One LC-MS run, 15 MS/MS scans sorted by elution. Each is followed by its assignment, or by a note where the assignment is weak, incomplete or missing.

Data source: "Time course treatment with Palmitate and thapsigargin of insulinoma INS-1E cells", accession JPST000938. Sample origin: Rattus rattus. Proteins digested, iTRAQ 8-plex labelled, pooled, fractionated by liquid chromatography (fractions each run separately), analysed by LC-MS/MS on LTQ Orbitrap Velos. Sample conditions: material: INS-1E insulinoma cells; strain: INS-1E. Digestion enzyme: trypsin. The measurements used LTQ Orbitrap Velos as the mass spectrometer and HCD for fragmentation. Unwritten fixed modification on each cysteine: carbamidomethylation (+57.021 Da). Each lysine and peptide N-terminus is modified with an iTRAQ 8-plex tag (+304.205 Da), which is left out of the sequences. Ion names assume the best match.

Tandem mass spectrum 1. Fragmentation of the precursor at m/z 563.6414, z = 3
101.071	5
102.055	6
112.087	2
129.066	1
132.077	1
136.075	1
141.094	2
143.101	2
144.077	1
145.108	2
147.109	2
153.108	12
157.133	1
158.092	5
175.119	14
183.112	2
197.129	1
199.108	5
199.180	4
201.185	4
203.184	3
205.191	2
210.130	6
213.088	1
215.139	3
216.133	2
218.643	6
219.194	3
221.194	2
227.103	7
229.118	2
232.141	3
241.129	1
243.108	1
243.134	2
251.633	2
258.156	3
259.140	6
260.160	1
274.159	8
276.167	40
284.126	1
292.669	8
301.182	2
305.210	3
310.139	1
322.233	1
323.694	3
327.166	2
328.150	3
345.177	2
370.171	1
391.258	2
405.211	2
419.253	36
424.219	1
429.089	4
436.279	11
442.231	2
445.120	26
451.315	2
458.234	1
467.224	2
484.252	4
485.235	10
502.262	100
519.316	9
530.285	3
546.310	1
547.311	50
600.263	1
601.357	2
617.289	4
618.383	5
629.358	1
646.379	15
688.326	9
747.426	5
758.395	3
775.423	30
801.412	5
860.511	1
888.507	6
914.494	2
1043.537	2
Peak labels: 175.119: y1 +R, 276.167: y2 +T, 405.211: y3 +E, 502.262: y4 +P, 251.633: y4++, 617.289: y5 +D, 688.326: y6 +A, 801.412: y7 +I, 914.494: y8 +L, 1043.537: y9 +E, 419.253: b1 +N, 547.311: b2 +Q, 646.379: b3 +V, 775.423: b4 +E, 888.507: b5 +L, 158.092: y1-NH3, 258.156: y2-H2O, 259.140: y2-NH3, 484.252: y4-H2O, 485.235: y4-NH3, 600.263: y5-NH3, 530.285: b2-NH3, 629.358: b3-NH3, 758.395: b4-NH3, 391.258: a1, 519.316: a2, 618.383: a3, 747.426: a4, 860.511: a5, 199.108: internal PE-CO, 213.088: internal DP, 215.139: internal EL-CO, 227.103: internal PE, 229.118: internal VE, 243.134: internal EL, 284.126: internal ADP, 310.139: internal PET-H2O, 328.150: internal PET, 101.071: immonium Q, 102.055: immonium E, 112.087: immonium R-NH3, 305.210: intact tag
Proposed peptides:
1) NQVELIADPETR [99%]
Stretches of unproven order: none

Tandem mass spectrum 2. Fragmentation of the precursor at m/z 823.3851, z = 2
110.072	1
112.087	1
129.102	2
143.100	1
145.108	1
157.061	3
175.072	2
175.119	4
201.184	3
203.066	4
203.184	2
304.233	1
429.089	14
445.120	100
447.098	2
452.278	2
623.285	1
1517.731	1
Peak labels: none
Proposed peptides: no confident match

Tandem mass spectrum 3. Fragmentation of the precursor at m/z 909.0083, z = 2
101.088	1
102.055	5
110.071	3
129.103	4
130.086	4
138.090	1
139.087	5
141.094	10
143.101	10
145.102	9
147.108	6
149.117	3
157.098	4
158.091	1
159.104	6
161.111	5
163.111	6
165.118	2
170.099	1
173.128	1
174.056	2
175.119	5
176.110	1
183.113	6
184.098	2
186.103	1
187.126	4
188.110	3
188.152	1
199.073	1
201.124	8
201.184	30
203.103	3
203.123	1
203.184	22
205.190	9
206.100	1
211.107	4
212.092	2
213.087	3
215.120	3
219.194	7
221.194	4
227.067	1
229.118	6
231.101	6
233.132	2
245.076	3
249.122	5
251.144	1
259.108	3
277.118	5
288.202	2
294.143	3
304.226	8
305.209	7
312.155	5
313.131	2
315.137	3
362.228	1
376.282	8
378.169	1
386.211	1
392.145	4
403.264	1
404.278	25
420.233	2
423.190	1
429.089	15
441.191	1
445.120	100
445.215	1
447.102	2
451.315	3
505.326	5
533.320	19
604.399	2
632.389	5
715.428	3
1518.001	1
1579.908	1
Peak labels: none
Proposed peptides: not identified

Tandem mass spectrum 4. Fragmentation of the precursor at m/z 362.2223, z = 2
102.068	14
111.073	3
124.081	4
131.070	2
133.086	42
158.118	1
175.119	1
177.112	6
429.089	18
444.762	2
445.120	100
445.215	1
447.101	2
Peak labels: none
Proposed peptides: not identified

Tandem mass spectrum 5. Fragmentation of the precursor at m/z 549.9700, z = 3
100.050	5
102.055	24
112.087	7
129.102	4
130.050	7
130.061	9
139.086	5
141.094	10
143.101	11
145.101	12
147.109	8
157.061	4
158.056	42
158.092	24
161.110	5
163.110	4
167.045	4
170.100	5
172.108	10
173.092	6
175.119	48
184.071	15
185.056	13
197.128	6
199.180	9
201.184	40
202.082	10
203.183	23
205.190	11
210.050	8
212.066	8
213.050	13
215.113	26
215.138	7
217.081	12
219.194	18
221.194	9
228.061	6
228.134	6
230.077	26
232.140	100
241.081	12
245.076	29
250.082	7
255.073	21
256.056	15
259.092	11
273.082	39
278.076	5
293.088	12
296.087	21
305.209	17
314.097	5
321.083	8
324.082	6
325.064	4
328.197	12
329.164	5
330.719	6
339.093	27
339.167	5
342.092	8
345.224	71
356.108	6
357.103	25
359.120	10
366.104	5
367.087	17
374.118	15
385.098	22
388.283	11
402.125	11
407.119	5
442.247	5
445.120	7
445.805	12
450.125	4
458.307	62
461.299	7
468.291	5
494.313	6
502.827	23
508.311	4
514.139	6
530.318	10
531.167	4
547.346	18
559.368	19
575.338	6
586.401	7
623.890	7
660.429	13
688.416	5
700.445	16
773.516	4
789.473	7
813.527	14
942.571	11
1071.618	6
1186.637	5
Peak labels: 175.119: y1 +R, 232.140: y2 +G, 345.224: y3 +L, 458.307: y4 +L, 158.092: y1-NH3, 215.113: y2-NH3, 328.197: y3-NH3, 112.087: immonium R-NH3, 305.209: intact tag
Proposed peptides:
1) SYSFLNSSLLGR [60%]
2) other [40%]

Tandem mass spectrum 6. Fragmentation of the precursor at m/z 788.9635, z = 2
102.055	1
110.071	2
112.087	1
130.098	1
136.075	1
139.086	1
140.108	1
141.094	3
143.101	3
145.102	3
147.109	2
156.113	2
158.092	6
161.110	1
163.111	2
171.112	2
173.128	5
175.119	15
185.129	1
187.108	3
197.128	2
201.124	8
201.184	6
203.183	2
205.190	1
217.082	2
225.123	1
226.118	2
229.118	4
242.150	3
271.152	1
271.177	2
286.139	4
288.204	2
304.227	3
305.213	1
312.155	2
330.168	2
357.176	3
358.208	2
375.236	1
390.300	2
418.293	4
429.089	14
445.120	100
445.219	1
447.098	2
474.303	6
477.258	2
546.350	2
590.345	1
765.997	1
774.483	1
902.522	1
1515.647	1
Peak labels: 175.119: y1 +R, 288.204: y2 +L, 375.236: y3 +S, 474.303: y4 +V, 418.293: b1 +L, 546.350: b3 +AG, 774.483: b5 +LD, 158.092: y1-NH3, 271.177: y2-NH3, 358.208: y3-NH3, 390.300: a1, 112.087: immonium R-NH3, 305.213: intact tag
Proposed peptides:
1) LAGLDITDVSLR [99%]
Stretches of unproven order: A2-G3, L4-D5, I6-D8

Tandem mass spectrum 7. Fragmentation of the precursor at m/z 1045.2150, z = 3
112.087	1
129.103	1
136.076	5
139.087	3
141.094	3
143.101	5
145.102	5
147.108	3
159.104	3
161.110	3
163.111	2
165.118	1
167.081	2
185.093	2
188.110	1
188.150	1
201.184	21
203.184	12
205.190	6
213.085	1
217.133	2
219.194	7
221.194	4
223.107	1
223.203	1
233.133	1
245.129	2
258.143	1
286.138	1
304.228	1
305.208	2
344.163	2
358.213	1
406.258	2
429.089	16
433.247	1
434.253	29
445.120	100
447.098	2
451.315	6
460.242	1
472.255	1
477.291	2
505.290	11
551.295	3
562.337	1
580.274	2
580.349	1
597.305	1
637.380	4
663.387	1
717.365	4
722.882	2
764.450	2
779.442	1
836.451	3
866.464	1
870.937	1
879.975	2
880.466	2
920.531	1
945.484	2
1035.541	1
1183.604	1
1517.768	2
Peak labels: 451.315: y1 +K, 580.349: y2 +E, 434.253: b1 +E, 505.290: b2 +A, 717.365: b4 +PD, 945.484: b6 +ID, 551.295: b7++ +R, 722.882: b10++ +VPF, 779.442: b11++ +L, 836.451: b12++ +N, 879.975: b13++ +S, 562.337: y2-H2O, 663.387: y3-CH4SO, 764.450: y4-CH4SO, 920.531: y6-CH4SO, 1183.604: b8-NH3, 870.937: b13-H2O++, 406.258: a1, 477.291: a2, 258.143: internal GVT, 286.138: internal IDG, 358.213: internal PFL, 472.255: internal PFLN, 597.305: internal PDIDR, 112.087: immonium R-NH3, 136.076: immonium Y, 305.208: intact tag, 880.466: b13++ isotope
Proposed peptides:
1) EAPDIDRVPFLNSYIDGVTM(+15.99)EK [99%]
Stretches of unproven order: P3-D4, I5-D6, V8-F10, Y14-M20

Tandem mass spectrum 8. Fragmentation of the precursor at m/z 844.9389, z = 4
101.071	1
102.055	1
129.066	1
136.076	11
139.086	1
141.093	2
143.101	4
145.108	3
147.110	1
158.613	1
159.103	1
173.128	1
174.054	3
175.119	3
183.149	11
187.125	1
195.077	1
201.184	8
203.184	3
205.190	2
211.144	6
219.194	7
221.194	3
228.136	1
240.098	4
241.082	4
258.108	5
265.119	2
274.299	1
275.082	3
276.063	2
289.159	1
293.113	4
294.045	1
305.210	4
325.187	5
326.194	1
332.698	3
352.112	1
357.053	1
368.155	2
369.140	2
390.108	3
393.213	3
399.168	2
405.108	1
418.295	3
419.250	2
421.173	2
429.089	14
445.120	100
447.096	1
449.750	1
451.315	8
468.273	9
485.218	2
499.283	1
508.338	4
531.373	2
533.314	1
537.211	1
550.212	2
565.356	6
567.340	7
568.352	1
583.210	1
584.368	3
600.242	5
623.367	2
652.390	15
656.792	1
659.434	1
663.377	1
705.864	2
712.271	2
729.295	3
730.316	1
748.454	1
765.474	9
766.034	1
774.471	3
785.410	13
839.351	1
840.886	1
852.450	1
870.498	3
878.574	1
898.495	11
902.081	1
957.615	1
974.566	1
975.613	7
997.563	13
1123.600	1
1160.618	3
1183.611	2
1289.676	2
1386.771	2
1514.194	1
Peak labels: none
Proposed peptides: unassigned

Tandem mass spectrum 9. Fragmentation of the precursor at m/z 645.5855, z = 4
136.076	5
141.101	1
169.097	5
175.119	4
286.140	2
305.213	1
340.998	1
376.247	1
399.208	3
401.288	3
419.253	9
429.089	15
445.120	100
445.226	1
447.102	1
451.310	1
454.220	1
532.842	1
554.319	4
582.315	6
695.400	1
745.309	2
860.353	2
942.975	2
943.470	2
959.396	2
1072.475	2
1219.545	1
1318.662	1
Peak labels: none
Proposed peptides: unassigned

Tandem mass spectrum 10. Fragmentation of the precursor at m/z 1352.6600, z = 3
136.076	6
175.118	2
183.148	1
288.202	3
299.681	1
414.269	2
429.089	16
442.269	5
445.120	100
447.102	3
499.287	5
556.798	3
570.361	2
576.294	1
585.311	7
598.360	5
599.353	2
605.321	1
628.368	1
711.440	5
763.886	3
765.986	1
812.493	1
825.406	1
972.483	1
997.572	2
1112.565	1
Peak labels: 175.118: y1 +R, 288.202: y2 +L, 605.321: y5 +STE, 825.406: y7 +GY, 972.483: y8 +F, 442.269: b1 +H, 499.287: b2 +G, 598.360: b3 +V, 299.681: b3++, 711.440: b4 +I, 812.493: b5 +T, 997.572: b7 +GQ, 556.798: b8++ +D, 585.311: b9++ +G, 763.886: b12++ +IED, 576.294: b9-H2O++, 414.269: a1, 570.361: a3, 136.076: immonium Y, 599.353: b3 isotope
Proposed peptides:
1) HGVITGQDGIEDYFTLYADVPLNNM(+15.99)FGYSTELR [90%]
Stretches of unproven order: G6-Q7, I10-D12, Y13-M25, G27-Y28, S29-E31

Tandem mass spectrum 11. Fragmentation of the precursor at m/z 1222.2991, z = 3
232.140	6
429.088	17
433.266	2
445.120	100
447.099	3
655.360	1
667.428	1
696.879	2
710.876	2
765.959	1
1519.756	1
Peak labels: 232.140: y2 +GR, 433.266: b1 +Q, 710.876: b9++
Proposed peptides:
1) QAERLFENQLNGPESIVNIGDVLFTGTADGR [60%]
2) other [40%]

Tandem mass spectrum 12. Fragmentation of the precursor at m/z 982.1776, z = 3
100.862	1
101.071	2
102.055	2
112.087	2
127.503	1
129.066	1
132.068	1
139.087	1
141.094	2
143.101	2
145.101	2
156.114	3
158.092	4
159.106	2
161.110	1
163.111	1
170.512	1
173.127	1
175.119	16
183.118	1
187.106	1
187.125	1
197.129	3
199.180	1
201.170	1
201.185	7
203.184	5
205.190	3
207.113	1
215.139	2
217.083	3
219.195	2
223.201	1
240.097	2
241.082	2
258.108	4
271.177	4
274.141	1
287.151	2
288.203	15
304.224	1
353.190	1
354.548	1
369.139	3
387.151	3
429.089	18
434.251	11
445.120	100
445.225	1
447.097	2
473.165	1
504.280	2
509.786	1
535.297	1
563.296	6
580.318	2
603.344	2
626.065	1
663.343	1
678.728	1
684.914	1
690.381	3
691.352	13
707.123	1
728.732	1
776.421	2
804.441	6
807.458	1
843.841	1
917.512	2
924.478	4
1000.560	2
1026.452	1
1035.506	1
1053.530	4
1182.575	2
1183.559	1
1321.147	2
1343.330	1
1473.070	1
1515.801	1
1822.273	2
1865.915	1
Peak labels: 175.119: y1 +R, 288.203: y2 +L, 504.280: y4 +SE, 603.344: y5 +V, 690.381: y6 +S, 924.478: y8 +SF, 1053.530: y9 +E, 1182.575: y10 +E, 434.251: b1 +E, 563.296: b2 +E, 691.352: b3 +Q, 804.441: b4 +I, 917.512: b5 +I, 158.092: y1-NH3, 271.177: y2-NH3, 1035.506: y9-H2O, 1000.560: b6-H2O, 535.297: a2, 663.343: a3, 274.141: internal SVS, 101.071: immonium Q, 102.055: immonium E, 112.087: immonium R-NH3, 1183.559: y10 isotope
Proposed peptides:
1) EEQIITVFRDNLEESFSVSELR [99%]
Stretches of unproven order: T6-L12, S15-F16, S19-E20

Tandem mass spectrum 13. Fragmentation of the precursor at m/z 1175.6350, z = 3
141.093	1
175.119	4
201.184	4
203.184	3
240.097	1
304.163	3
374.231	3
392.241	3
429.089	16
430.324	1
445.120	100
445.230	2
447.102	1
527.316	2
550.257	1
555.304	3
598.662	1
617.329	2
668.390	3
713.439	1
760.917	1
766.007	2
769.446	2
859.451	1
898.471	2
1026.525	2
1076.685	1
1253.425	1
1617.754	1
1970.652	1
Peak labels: 175.119: y1 +R, 304.163: y2 +E, 617.329: y5 +ALE, 859.451: y7 +LE, 392.241: b1 +S, 555.304: b2 +Y, 668.390: b3 +L, 769.446: b4 +T, 898.471: b5 +E, 1026.525: b6 +Q, 527.316: a2
Proposed peptides:
1) SYLTEQVNQDLPKEVLAELEALEER [90%]
Stretches of unproven order: V7-E18, L19-E20, A21-E23

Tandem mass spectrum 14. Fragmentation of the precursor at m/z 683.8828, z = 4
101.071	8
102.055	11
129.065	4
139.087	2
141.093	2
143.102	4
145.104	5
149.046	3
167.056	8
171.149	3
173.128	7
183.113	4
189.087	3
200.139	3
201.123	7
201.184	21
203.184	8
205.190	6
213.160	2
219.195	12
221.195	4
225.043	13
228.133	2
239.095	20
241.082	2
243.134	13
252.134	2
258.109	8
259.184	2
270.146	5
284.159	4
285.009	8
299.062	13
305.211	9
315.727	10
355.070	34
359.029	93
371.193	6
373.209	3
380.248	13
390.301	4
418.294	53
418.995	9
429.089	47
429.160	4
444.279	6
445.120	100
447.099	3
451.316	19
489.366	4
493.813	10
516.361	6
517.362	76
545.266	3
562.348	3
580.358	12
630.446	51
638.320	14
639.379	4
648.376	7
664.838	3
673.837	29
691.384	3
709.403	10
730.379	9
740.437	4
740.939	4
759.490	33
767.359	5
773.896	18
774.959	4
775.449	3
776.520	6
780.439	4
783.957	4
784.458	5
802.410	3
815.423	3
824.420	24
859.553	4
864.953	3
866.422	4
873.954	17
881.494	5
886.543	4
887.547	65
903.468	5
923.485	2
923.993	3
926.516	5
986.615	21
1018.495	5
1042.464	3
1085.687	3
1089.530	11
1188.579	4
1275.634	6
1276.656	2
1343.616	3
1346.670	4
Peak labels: none
Proposed peptides: no reliable match

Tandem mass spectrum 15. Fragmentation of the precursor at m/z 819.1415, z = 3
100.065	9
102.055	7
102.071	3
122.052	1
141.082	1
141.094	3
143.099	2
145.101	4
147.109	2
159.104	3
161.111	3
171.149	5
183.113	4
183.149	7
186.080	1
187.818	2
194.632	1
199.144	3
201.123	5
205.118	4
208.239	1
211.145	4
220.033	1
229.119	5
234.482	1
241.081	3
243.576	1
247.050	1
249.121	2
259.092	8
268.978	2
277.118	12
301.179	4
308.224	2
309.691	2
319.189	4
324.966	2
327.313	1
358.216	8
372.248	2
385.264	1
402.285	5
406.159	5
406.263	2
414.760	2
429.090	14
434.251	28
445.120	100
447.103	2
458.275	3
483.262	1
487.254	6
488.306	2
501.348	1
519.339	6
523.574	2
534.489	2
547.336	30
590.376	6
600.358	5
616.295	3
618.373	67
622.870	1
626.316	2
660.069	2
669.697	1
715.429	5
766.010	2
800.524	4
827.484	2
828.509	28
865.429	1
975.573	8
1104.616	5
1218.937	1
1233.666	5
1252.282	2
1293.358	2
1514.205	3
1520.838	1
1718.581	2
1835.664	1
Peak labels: none
Proposed peptides: no peptide assigned